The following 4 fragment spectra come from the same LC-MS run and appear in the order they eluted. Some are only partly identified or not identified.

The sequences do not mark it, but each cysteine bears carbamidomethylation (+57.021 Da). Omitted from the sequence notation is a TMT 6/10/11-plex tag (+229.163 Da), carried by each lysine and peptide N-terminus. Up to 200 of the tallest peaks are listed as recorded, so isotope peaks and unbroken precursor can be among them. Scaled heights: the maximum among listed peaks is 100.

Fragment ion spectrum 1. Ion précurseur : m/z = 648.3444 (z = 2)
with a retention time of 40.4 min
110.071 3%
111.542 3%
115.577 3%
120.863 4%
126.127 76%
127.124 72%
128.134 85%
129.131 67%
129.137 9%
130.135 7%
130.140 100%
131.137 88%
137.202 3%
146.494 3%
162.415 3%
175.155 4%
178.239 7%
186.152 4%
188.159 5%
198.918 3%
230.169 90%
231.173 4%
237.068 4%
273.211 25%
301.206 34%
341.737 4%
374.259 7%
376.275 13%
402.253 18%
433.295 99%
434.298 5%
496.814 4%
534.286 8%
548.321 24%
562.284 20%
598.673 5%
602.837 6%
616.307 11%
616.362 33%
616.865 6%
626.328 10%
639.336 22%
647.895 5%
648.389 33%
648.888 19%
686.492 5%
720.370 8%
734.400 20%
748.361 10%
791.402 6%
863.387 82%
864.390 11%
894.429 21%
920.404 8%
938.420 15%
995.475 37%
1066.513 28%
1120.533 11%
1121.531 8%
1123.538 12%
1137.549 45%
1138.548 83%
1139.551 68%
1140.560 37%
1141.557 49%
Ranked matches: no peptide assigned

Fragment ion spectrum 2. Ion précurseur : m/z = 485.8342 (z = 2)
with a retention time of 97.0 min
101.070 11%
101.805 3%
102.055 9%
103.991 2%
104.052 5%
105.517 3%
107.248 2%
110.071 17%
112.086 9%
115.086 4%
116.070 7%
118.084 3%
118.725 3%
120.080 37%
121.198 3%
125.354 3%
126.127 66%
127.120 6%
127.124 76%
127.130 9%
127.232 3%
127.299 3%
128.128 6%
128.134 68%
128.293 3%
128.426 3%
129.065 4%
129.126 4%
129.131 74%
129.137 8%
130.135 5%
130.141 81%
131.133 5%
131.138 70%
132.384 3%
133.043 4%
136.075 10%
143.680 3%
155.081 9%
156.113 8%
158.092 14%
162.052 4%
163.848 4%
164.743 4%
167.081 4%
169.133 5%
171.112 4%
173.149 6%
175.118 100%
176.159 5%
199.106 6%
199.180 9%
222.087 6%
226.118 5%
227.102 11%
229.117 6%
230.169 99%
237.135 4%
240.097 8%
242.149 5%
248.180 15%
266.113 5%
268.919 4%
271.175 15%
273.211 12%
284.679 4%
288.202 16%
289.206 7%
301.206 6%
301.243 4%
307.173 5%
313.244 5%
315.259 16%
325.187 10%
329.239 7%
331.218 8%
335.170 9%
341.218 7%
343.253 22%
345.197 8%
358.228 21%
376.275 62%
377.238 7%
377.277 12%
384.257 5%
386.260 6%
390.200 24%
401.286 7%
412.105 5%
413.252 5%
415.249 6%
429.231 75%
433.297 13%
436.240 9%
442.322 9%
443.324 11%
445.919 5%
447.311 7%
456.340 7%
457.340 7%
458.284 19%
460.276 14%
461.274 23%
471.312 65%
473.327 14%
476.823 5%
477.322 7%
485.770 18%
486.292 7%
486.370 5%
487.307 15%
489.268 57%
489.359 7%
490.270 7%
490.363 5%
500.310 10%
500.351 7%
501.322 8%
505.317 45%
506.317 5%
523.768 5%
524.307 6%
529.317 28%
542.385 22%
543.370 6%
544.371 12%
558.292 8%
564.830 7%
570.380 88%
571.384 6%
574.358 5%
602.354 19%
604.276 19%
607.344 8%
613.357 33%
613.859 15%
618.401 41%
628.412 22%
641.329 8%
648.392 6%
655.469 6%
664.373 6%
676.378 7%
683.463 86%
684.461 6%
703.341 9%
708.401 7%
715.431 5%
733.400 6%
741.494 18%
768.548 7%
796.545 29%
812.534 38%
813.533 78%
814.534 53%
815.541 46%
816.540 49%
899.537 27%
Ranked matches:
* LGAVLLR - 30%
* anything else - 70%
Interpreted peaks:
175.118,y(1)
288.202,y(2)
401.286,y(3)
500.351,y(4)
628.412,y(6)
343.253,b(1)
471.312,b(3)
570.380,b(4)
683.463,b(5)
796.545,b(6)
158.092,y(1)-NH3
271.175,y(2)-NH3
384.257,y(3)-NH3
315.259,a(1)
542.385,a(4)
655.469,a(5)
768.548,a(6)
476.823,precursor-H2O(2+)
477.322,precursor-NH3(2+)
341.218,GAVL internal
112.086,immonium R-NH3
230.169,cleaved tag
126.127,tag reporter
127.120,tag reporter
127.124,tag reporter
127.130,tag reporter
128.128,tag reporter
128.134,tag reporter
129.126,tag reporter
129.131,tag reporter
129.137,tag reporter
130.135,tag reporter
130.141,tag reporter
131.133,tag reporter
131.138,tag reporter
289.206,y(2) isotope
571.384,b(4) isotope
684.461,b(5) isotope

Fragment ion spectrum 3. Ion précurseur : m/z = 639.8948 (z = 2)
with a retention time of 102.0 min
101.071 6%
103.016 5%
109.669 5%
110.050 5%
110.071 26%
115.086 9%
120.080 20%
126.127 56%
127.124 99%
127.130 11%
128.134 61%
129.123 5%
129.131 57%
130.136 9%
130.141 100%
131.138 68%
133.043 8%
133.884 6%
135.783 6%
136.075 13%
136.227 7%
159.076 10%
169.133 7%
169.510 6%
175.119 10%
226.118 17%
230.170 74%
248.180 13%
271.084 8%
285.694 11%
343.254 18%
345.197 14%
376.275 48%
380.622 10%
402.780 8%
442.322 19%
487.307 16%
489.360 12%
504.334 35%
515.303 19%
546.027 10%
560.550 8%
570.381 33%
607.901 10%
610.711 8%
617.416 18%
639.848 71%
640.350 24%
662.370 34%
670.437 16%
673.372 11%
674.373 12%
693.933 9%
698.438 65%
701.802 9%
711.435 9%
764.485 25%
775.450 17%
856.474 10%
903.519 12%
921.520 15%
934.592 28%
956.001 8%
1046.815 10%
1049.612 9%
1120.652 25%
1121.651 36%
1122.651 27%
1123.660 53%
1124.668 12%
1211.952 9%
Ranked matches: unknown

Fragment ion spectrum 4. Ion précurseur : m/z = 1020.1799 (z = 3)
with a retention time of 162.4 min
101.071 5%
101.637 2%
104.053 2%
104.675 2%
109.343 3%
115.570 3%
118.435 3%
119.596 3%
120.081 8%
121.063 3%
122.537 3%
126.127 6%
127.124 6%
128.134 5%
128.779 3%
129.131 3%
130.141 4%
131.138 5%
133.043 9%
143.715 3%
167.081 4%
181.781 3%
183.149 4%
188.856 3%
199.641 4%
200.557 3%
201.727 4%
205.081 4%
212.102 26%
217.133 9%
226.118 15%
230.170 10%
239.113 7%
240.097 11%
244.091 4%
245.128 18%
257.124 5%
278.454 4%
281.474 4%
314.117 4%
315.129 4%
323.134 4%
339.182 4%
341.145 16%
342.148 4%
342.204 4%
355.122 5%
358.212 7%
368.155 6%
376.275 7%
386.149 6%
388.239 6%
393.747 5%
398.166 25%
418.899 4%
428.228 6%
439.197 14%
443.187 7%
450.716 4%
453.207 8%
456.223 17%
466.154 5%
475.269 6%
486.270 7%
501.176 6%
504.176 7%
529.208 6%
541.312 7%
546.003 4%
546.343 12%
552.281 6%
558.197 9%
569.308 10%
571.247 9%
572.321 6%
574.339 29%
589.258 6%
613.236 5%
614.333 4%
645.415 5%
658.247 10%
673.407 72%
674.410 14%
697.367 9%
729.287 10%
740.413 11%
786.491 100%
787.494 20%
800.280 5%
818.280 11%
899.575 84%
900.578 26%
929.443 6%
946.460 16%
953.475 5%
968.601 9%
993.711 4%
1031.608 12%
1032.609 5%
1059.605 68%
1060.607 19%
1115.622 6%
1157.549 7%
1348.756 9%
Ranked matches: unknown

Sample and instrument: Material from Felis catus was analysed. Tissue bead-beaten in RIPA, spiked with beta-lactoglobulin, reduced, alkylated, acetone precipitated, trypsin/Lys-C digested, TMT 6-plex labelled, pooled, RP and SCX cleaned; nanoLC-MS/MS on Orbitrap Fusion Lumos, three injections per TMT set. Conditions of this sample: material: kidney cortex. Digestion was done with trypsin. MS instrument: Orbitrap Fusion Lumos.